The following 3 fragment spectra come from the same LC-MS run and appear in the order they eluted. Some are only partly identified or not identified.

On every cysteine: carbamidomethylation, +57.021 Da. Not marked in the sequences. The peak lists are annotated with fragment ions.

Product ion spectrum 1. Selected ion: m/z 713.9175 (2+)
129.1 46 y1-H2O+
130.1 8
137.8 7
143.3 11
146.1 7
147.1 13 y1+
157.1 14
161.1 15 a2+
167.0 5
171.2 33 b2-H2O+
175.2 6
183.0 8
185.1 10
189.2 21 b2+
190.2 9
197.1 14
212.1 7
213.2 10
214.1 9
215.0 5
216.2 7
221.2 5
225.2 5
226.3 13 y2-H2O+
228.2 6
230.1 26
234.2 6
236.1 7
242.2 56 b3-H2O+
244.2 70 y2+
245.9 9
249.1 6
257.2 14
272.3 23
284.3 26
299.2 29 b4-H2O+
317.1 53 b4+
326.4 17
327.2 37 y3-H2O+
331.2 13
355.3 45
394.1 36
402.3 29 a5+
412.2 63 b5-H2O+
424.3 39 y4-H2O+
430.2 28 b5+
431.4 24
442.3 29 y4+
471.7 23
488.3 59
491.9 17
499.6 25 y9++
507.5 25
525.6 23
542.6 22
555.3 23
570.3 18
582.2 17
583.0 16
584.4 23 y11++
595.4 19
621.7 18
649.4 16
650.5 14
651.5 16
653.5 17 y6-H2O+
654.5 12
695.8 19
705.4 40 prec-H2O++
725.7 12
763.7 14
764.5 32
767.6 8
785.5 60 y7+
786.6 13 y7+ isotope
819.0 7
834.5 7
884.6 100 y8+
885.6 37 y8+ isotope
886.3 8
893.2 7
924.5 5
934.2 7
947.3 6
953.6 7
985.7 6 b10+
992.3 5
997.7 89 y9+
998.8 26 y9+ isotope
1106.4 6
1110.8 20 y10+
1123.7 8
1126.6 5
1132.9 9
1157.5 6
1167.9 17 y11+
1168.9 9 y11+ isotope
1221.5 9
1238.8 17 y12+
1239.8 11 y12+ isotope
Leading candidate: STAGLLVNTKPTPK (almost certain)
Formula: C63H111N17O20 | Measured neutral mass: 1425.820 Da

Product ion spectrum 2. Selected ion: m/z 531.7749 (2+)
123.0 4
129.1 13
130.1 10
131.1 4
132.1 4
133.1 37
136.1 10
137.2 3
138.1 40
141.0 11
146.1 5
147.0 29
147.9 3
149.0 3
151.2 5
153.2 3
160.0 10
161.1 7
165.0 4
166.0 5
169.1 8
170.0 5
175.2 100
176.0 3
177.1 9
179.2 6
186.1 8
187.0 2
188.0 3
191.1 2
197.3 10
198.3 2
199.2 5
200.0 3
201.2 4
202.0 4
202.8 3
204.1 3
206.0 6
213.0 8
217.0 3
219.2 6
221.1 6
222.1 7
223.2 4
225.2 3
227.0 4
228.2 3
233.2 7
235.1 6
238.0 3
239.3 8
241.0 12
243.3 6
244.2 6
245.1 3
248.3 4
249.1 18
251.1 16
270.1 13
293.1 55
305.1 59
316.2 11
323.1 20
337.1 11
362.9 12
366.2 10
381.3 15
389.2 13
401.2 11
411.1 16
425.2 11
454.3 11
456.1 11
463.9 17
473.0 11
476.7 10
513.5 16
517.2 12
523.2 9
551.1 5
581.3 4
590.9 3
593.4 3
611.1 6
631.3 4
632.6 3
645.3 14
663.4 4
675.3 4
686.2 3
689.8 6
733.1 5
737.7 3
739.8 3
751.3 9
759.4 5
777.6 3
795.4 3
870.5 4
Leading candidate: not identified
Measured neutral mass: 1061.535 Da

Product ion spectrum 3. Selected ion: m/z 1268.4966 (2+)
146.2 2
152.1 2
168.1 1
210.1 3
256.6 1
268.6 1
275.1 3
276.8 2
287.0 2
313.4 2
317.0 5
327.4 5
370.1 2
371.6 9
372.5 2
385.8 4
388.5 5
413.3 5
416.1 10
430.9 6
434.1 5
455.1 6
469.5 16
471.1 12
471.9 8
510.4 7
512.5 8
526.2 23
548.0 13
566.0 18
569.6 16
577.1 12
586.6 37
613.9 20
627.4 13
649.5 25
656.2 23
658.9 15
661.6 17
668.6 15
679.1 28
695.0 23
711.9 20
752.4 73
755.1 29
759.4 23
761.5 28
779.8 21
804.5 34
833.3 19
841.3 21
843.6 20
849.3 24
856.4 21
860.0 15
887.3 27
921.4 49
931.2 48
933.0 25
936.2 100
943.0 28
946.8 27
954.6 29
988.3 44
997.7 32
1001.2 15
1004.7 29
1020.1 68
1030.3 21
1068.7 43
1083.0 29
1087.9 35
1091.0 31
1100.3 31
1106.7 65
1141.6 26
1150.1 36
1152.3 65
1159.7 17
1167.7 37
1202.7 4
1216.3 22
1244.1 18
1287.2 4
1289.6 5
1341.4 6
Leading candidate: none found
Measured neutral mass: 2534.979 Da

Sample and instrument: The material is from Fusarium oxysporum f. sp. lycopersici 4287. Sample details: strain: 4287; extract: secreted proteins, 3 kDa cutoff concentrate, in-gel trypsin digest. Enzyme: trypsin. Run on LTQ Orbitrap Elite. The fragment scans are low resolution (about ±0.5 m/z).